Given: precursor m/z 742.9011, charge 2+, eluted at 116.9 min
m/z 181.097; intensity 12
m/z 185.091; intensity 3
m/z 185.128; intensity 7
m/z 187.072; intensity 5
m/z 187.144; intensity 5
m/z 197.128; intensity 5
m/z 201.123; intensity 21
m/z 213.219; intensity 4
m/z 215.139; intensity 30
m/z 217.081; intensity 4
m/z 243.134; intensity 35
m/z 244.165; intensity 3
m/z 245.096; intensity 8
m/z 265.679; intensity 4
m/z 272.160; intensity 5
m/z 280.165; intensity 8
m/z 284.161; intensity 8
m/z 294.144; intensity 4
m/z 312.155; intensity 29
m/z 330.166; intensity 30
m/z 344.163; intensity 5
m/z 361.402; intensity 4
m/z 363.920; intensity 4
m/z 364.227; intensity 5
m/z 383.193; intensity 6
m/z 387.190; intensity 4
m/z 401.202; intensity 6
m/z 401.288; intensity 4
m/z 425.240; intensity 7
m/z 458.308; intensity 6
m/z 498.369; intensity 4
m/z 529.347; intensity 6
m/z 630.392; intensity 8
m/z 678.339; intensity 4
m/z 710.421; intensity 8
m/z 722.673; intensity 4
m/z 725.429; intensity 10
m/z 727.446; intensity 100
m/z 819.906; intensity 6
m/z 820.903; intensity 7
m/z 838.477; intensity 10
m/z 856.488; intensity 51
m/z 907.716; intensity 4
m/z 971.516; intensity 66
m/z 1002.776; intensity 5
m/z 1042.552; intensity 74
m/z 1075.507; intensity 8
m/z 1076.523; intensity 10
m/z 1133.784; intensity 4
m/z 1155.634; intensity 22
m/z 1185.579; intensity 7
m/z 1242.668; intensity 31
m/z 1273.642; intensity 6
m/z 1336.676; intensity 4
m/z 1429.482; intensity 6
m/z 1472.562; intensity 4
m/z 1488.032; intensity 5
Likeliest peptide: LESLADEPTAGILR (almost certain, 99%)
Mods: none
Elemental formula: C64H109N17O23
Mass error: -0.4 ppm
Matched intensity: 76%
Bond coverage: 10 of 13
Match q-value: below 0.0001
Protein: DNA alkylation repair enzyme (CT1302, Q8KCV8)
Organism: Chlorobaculum tepidum
Precursor neutral mass: 1483.788 Da
Fragment matches: {"401.288": "y3", "458.308": "y4", "529.347": "y5", "630.392": "y6", "727.446": "y7", "364.227": "y7++", "856.488": "y8", "971.516": "y9", "1042.552": "y10", "1155.634": "y11", "1242.668": "y12", "243.134": "b2", "330.166": "b3", "710.421": "y7-NH3", "838.477": "y8-H2O", "312.155": "b3-H2O", "425.240": "b4-H2O", "215.139": "a2", "185.128": "internal LA", "187.072": "internal AD", "201.123": "internal SL", "217.081": "internal ES", "272.160": "internal SLA", "387.190": "internal SLAD", "401.202": "internal ESLA"}

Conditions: Sample species: Chlorobaculum tepidum TLS. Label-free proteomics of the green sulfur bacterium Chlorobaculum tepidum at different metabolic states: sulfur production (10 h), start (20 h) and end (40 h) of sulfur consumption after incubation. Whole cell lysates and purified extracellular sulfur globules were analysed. Experimental condition: material: whole cell lysate; time: 40 hours post incubation. Protease for the digest: trypsin. Spectra were acquired by HCD fragmentation.